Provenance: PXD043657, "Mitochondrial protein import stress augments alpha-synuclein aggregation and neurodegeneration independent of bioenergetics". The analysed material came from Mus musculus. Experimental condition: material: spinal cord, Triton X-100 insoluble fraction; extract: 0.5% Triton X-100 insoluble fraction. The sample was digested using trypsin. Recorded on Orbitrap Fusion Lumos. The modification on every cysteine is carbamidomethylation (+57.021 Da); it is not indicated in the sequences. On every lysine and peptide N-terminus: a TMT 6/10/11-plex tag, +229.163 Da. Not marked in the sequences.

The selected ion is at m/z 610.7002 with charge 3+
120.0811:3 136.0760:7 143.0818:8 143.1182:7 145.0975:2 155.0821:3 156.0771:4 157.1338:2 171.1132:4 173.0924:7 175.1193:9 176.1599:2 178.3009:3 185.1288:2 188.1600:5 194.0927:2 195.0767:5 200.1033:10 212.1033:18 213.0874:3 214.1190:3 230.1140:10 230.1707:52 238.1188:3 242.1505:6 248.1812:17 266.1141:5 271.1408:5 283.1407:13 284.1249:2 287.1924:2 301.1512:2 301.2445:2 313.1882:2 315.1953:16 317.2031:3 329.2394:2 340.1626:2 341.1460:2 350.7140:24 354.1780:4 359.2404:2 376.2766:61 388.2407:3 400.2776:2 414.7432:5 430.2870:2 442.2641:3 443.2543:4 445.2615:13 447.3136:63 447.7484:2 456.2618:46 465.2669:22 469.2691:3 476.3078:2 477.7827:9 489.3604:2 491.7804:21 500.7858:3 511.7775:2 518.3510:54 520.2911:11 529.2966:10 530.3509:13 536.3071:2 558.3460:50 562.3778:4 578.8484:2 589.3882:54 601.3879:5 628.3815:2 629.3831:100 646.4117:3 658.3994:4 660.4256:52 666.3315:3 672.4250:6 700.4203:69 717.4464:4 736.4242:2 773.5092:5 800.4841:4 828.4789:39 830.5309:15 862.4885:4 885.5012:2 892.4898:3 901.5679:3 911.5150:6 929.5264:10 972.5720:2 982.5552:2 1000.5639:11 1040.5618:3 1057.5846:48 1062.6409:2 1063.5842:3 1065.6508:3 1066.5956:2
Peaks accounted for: 376.2766 = y(1)+ | 447.3136 = y(2)+ | 518.3510 = y(3)+ | 589.3882 = y(4)+ | 660.4256 = y(5)+ | 773.5092 = y(6)+ | 830.5309 = y(7)+ | 901.5679 = y(8)+ | 287.1924 = b(1)+ | 388.2407 = b(2)+ | 445.2615 = b(3)+ | 558.3460 = b(4)+ | 629.3831 = b(5)+ | 700.4203 = b(6)+ | 828.4789 = b(7)+ | 929.5264 = b(8)+ | 1000.5639 = b(9)+ | 1057.5846 = b(10)+ | 430.2870 = y(2)-NH3+ | 911.5150 = b(8)-H2O+ | 982.5552 = b(9)-H2O+ | 1040.5618 = b(10)-NH3+ | 530.3509 = a(4)+ | 601.3879 = a(5)+ | 672.4250 = a(6)+ | 800.4841 = a(7)+ | 972.5720 = a(9)+ | 143.0818 = internal-AA | 143.1182 = internal-GI-CO | 145.0975 = internal-TA-CO | 155.0821 = internal-TA-H2O | 157.1338 = internal-IA-CO | 171.1132 = internal-GI | 173.0924 = internal-TA | 185.1288 = internal-IA | 200.1033 = internal-AQ | 212.1033 = internal-QT-H2O | 214.1190 = internal-AAA | 230.1140 = internal-QT | 242.1505 = internal-GIA | 271.1408 = internal-AAQ | 283.1407 = internal-AQT-H2O | 301.1512 = internal-AQT | 313.1882 = internal-GIAA | 230.1707 = tag ion
First choice: GTGIAAQTAGIAAAAK
Conf.: 99%
Calculated mass: 1829.0776 Da | Explained intensity: 73% | Cleavages seen: 15 of 15 | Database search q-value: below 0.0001 | Species: Mus musculus | Order not fixed by the main ion series: none